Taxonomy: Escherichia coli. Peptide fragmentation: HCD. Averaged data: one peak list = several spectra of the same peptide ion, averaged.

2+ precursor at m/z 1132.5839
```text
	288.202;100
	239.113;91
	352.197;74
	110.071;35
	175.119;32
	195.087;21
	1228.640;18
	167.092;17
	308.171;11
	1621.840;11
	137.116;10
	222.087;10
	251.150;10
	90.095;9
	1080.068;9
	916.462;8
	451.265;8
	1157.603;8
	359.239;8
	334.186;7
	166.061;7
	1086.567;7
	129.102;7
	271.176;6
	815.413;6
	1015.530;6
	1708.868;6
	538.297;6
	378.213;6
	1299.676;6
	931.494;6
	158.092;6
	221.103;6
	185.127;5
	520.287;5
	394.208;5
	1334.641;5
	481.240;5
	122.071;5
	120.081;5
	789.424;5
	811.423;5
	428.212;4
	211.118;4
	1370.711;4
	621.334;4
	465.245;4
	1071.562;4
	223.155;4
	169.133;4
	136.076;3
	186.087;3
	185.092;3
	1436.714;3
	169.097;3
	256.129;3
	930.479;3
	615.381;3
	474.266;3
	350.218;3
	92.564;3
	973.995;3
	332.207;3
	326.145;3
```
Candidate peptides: {"THLVSPAM(+57.02)AAAAAVTGHFADIR": 0.99}
Modified residues: carbamidomethylation on M8; Chemical formula: C99H158N30O29S; Calculated mass: 2263.1532 Da; Bond coverage: 16 of 21; Taxon: Escherichia coli; Stretches of unproven order: T1-H2, P6-M8, G16-H17, A19-D20
Labelled peaks:
* 110.071 = immonium H
* 120.081 = immonium F
* 158.092 = y1-NH3
* 167.092 = internal-GH-CO
* 169.097 = internal-PA
* 175.119 = y1
* 185.092 = internal-SP
* 195.087 = internal-GH
* 211.118 = a2
* 221.103 = b2-H2O
* 223.155 = internal-HL-CO
* 239.113 = b2
* 251.150 = internal-HL
* 256.129 = internal-SPA
* 271.176 = y2-NH3
* 288.202 = y2
* 334.186 = b3-H2O
* 350.218 = internal-HLV
* 352.197 = b3
* 451.265 = b4
* 474.266 = y4
* 520.287 = b5-H2O
* 538.297 = b5
* 621.334 = y5
* 815.413 = y7
* 916.462 = y8
* 1015.530 = y9
* 1086.567 = y10
* 1157.603 = y11
* 1228.640 = y12
* 1299.676 = y13
* 1370.711 = y14
* 1708.868 = y17-H2O